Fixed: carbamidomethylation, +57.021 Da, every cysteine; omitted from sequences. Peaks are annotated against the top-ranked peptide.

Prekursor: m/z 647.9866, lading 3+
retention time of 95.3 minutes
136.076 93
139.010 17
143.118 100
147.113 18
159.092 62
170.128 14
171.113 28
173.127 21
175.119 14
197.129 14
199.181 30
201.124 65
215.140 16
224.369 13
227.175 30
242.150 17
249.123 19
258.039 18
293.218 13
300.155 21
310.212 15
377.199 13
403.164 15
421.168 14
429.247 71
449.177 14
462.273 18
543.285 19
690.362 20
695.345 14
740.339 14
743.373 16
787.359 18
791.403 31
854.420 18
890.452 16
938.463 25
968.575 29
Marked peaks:
143.12	a2
136.08	imm Y
429.25	y4
159.09	imm W
791.40	y7
171.11	b2
938.46	y8
300.16	b3
690.36	y6
543.29	y5
249.12	int. FT
147.11	y1
421.17	int. EAGY
Shortlist:
  AVEAGYWNLFTFNPANK, near certain
Mods: none
Elemental formula: C92H128N22O25
Calculated monoisotopic mass: 1940.9421 Da
Explained intensity: 52%
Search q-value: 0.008
Precursor neutral mass: 1940.938 Da
Stretches of unproven order: A1-V2, A4-L9, P14-N16

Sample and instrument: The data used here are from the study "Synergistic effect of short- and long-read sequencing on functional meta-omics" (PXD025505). The study compares short-read, long-read and hybrid metagenomic assemblies for gene and protein prediction. For one human fecal sample from a healthy volunteer, metatranscriptomic and metaproteomic data were used to check the metagenome-based protein predictions. The single metaproteomic run is searched against the predicted protein databases. Conditions of this sample: organism: human gut metagenome; material: feces; clinical group: healthy; extract: protein fraction from sequential DNA/RNA/protein extraction, in-gel tryptic digest. Cleaved with trypsin. Acquisition was done on Q Exactive HF.